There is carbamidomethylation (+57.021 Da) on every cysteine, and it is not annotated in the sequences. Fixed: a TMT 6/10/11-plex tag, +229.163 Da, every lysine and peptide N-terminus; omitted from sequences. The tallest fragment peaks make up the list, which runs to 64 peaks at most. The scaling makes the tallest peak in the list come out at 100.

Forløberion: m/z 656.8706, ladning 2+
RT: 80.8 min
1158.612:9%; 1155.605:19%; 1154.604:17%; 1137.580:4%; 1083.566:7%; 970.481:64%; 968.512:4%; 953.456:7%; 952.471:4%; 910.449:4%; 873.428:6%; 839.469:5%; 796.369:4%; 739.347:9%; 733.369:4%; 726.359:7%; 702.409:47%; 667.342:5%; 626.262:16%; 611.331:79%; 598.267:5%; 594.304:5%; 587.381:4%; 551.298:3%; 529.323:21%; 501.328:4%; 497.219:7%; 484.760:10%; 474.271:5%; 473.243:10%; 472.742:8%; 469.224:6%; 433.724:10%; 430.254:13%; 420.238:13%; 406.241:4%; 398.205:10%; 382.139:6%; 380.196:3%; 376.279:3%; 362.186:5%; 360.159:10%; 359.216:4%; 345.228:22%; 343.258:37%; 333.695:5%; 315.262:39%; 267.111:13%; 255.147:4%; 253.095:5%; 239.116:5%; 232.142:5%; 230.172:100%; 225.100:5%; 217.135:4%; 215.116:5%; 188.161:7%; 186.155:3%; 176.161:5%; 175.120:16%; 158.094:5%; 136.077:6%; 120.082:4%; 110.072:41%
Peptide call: LPFDHELGR
Probability correct: 99%
Could also be: none in contention
Chemical formula: C57[13C]4H94N15[15N]O16; Theoretical neutral mass: 1311.7138 Da; Mass error: +9.8 ppm; Share of listed intensity explained: 75%; Backbone bonds with an ion: 8 of 8; Protein match: 4Fe-4S ferredoxin iron-sulfur binding domain protein (Dhaf_1983, B8FRA8); Position in protein: 245-253; Organism: Desulfitobacterium hafniense; Observed mass: 1311.727 Da
Labelled peaks:
1158.612:9% (unassigned); 1155.605:19% (unassigned); 1154.604:17% (unassigned); 1137.580:4% (unassigned); 1083.566:7% (unassigned); 970.481:64% (y8); 968.512:4% (b6); 953.456:7% (y8-NH3); 952.471:4% (y8-H2O); 910.449:4% (unassigned); 873.428:6% (y7); 839.469:5% (b5); 796.369:4% (unassigned); 739.347:9% (int. PFDHEL); 733.369:4% (unassigned); 726.359:7% (y6); 702.409:47% (b4); 667.342:5% (unassigned); 626.262:16% (int. PFDHE); 611.331:79% (y5); 598.267:5% (unassigned); 594.304:5% (y5-NH3); 587.381:4% (b3); 551.298:3% (unassigned); 529.323:21% (unassigned); 501.328:4% (unassigned); 497.219:7% (int. PFDH); 484.760:10% (b6 2+); 474.271:5% (y4); 473.243:10% (unassigned); 472.742:8% (unassigned); 469.224:6% (unassigned); 433.724:10% (unassigned); 430.254:13% (unassigned); 420.238:13% (b5 2+); 406.241:4% (unassigned); 398.205:10% (unassigned); 382.139:6% (int. DHE); 380.196:3% (int. HEL); 376.279:3% (unassigned); 362.186:5% (int. HEL-H2O); 360.159:10% (int. PFD); 359.216:4% (unassigned); 345.228:22% (y3); 343.258:37% (b1); 333.695:5% (unassigned); 315.262:39% (a1); 267.111:13% (int. HE); 255.147:4% (unassigned); 253.095:5% (int. DH); 239.116:5% (int. HE-CO); 232.142:5% (y2); 230.172:100% (intact tag); 225.100:5% (int. DH-CO); 217.135:4% (unassigned); 215.116:5% (y2-NH3); 188.161:7% (unassigned); 186.155:3% (unassigned); 176.161:5% (unassigned); 175.120:16% (y1); 158.094:5% (y1-NH3); 136.077:6% (unassigned); 120.082:4% (immonium F); 110.072:41% (immonium H)

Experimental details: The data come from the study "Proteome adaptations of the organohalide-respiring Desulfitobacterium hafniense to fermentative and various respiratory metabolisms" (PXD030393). Species of origin: Desulfitobacterium hafniense DCB-2. Sample details: strain: DCB-2; material: cells; extract: OFF-Gel peptide fraction; fraction: 05. Proteolysis was carried out with trypsin. The fragmentation method was HCD, and the measurements were made on Orbitrap Fusion Lumos.